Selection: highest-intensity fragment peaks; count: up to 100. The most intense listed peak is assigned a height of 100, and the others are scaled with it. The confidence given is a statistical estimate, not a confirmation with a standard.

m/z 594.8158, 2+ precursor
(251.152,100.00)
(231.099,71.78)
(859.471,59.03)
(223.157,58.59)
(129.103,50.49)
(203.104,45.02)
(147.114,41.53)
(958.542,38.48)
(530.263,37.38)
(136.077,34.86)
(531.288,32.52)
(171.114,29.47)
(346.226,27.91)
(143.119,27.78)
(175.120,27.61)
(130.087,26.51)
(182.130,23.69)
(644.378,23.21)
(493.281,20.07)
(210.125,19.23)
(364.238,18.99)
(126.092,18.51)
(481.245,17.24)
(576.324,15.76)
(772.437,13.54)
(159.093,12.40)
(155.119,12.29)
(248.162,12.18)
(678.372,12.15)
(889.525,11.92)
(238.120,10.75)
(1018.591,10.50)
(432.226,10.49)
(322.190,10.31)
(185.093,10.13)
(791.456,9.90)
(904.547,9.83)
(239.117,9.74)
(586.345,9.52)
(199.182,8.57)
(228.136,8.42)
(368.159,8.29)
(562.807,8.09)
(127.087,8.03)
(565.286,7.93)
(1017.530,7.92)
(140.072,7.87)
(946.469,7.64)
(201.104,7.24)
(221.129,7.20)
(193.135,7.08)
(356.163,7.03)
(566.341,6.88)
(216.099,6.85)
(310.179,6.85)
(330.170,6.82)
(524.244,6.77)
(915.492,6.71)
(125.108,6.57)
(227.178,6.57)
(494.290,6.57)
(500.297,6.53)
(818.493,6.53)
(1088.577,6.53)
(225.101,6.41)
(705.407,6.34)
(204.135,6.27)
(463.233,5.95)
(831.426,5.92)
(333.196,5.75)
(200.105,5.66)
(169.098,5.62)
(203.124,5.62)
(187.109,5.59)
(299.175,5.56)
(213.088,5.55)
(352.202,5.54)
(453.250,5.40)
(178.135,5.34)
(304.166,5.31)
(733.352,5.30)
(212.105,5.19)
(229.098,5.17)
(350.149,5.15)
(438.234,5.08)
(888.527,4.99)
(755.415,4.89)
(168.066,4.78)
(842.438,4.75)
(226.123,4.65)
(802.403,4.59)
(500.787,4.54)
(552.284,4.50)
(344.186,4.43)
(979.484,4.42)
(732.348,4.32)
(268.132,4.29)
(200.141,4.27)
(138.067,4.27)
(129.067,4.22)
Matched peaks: y1+ +R at 175.120, y2+ +E at 304.166, y3+ +Q at 432.226, y4+ +V at 531.288, y5+ +L at 644.378, y6+ +Q at 772.437, y7+ +S at 859.471, y8+ +V at 958.542, b2+ +TE at 231.099, b3+ +V at 330.170, y6-NH3+ at 755.415, y7-NH3+ at 842.438, b2-H2O+ at 213.088, a2+ at 203.104
Putative IDs:
1. TEVSQLVQER (confidence 0.99)
PTMs: none | Elemental formula: C49H85N15O19 | Theoretical neutral mass: 1187.6146 Da | Precursor mass error: +2.0 ppm | Bonds covered: 8 of 9

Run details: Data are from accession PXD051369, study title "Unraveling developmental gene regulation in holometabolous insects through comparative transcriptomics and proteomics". The sample comes from Bombyx mori. Conditions of this sample: material: whole animal; time: egg, freshly laid (white); stage: egg. Proteins were cut into peptides with trypsin. Peptides were fragmented with HCD and the spectra were recorded on Orbitrap Exploris 480.